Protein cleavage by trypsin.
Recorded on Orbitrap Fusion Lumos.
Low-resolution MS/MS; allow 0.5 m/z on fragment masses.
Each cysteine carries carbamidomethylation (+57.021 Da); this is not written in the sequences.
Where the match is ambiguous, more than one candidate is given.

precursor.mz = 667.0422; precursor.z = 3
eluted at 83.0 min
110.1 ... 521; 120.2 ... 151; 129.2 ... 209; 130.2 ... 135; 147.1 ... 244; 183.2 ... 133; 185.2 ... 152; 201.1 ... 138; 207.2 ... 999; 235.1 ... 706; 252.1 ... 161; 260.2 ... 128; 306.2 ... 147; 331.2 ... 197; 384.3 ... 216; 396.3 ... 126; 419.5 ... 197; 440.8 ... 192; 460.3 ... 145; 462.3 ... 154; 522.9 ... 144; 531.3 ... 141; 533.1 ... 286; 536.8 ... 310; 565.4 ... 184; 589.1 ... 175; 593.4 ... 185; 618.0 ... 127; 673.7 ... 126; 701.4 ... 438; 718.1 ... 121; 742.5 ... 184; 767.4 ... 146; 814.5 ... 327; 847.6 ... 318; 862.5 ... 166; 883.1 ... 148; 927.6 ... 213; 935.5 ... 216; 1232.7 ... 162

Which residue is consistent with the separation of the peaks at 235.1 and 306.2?
A residue mass of 71.0, that of alanine (A), matches the observed gap of 71.1.

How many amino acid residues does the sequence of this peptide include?
It has 19 residues.

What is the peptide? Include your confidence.
SFAPLHNPAHLIGIAEALK
Confidence: very strong, 99%

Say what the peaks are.
y1 147.1; y2 260.2; y3 331.2; y4 460.3; y5 531.3; y7 701.4; y8 814.5; y9 927.6; y12 1232.7; y13(2+) 673.7; y14(2+) 742.5; y16(2+) 847.6; y16(3+) 565.4; y17(2+) 883.1; y17(3+) 589.1; b2 235.1; b3 306.2; b7 767.4; b7(2+) 384.3; b9 935.5; b10(2+) 536.8; b11(2+) 593.4; b11(3+) 396.3; a2 207.2; y10(2+) or y15(3+) 533.1; Imm-H 110.1; Imm-F 120.2